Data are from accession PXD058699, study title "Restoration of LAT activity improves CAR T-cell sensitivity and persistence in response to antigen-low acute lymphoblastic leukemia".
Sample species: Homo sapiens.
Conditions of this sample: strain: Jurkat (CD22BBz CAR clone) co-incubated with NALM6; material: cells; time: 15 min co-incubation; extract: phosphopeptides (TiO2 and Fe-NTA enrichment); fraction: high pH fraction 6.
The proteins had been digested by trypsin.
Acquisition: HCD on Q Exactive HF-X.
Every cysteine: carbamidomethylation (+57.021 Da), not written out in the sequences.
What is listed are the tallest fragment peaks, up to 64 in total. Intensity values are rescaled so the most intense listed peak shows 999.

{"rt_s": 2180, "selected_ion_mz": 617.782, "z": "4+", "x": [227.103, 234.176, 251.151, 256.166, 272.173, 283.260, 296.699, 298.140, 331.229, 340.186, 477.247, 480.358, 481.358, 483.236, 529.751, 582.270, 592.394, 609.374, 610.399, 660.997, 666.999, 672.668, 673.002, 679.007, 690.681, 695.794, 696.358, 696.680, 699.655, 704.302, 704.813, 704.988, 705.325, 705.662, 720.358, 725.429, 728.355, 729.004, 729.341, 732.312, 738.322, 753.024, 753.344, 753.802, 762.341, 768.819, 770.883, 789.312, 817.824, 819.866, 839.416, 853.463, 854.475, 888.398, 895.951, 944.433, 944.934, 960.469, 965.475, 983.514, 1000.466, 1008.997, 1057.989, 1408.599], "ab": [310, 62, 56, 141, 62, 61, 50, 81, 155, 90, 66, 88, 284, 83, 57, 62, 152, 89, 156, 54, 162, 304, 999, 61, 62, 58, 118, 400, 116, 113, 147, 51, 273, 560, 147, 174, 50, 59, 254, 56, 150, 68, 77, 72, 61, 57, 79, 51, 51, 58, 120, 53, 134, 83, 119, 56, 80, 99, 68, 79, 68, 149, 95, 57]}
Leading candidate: IAAPELHK[Label:2H(4)]GDS[Phospho]DS[Phospho]EEDEPTK[Label:2H(4)]K[Label:2H(4)]
Conf.: firm, 99%
Lower-ranked matches: none
Modifications: a SILAC label on K8, phosphorylation on S11, phosphorylation on S13, a SILAC label on K20 and a SILAC label on K21; Molecular formula: C96H144[2H]12N26O45P2; Calculated mass: 2467.0946 Da; Bond coverage: 7 of 20; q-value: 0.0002; Taxon: Homo sapiens; Observed mass: 2467.099 Da
Peak annotations: 256.17 [b3] | 283.26 [y2] | 296.70 [y5-H2O^2] | 298.14 [int APE] | 331.23 [int PTK[Label:2H(4)]] | 340.19 [int PEL] | 477.25 [int PELH] | 481.36 [y4] | 592.39 [y5-H2O] | 610.40 [y5] | 725.43 [y6] | 738.32 [y18^3] | 753.80 [y13-H3PO4^2] | 819.87 [y14-H3PO4^2] | 854.48 [y7] | 888.40 [y15-H3PO4^2] | 944.93 [y16-H3PO4^2] | 983.51 [y8] | 1057.99 [y18-H3PO4^2]